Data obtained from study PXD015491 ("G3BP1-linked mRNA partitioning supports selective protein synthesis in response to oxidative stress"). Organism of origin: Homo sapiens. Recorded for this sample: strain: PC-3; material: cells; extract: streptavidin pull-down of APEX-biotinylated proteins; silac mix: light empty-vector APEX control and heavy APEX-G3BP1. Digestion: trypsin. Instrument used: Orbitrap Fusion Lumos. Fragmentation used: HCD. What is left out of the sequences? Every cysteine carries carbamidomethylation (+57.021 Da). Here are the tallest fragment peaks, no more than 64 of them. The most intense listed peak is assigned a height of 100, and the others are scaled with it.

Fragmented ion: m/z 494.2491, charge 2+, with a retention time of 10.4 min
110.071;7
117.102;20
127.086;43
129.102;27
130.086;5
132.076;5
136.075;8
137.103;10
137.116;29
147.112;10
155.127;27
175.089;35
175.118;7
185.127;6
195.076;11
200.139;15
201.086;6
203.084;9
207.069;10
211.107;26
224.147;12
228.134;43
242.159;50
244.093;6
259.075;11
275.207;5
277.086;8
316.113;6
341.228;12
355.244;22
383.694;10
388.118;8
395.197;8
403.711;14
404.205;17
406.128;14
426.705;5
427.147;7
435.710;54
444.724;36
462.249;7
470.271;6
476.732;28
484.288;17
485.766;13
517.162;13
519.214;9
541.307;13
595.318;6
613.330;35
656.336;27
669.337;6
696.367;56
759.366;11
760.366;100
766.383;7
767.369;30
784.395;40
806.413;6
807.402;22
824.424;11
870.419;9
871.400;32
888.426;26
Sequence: VQM[Oxidation]EELSK[Label:13C(6)15N(2)]
Chance of being right: 0.99
Precursor error: +0.3 ppm
Share of listed intensity explained: 51%
Source protein: Plectin (PLEC, Q15149)
Location: 2372-2379
Observed mass: 986.484 Da
Order taken from the database: none
Labelled peaks:
110.071;7 unknown
117.102;20 unknown
127.086;43 unknown
129.102;27 unknown
130.086;5 unknown
132.076;5 unknown
136.075;8 unknown
137.103;10 unknown
137.116;29 y1-H2O
147.112;10 unknown
155.127;27 y1
175.089;35 unknown
175.118;7 unknown
185.127;6 unknown
195.076;11 unknown
200.139;15 a2
201.086;6 unknown
203.084;9 unknown
207.069;10 unknown
211.107;26 b2-NH3
224.147;12 y2-H2O
228.134;43 b2
242.159;50 y2
244.093;6 unknown
259.075;11 unknown
275.207;5 unknown
277.086;8 unknown
316.113;6 unknown
341.228;12 unknown
355.244;22 y3
383.694;10 unknown
388.118;8 internal-M[Oxidation]EE-H2O
395.197;8 unknown
403.711;14 unknown
404.205;17 unknown
406.128;14 internal-M[Oxidation]EE
426.705;5 unknown
427.147;7 unknown
435.710;54 y7-H2O++
444.724;36 unknown
462.249;7 parent-CH4SO++
470.271;6 unknown
476.732;28 unknown
484.288;17 y4
485.766;13 unknown
517.162;13 unknown
519.214;9 internal-M[Oxidation]EEL
541.307;13 unknown
595.318;6 y5-H2O
613.330;35 y5
656.336;27 unknown
669.337;6 unknown
696.367;56 y6-CH4SO
759.366;11 unknown
760.366;100 y6
766.383;7 unknown
767.369;30 unknown
784.395;40 unknown
806.413;6 unknown
807.402;22 unknown
824.424;11 y7-CH4SO
870.419;9 y7-H2O
871.400;32 y7-NH3
888.426;26 y7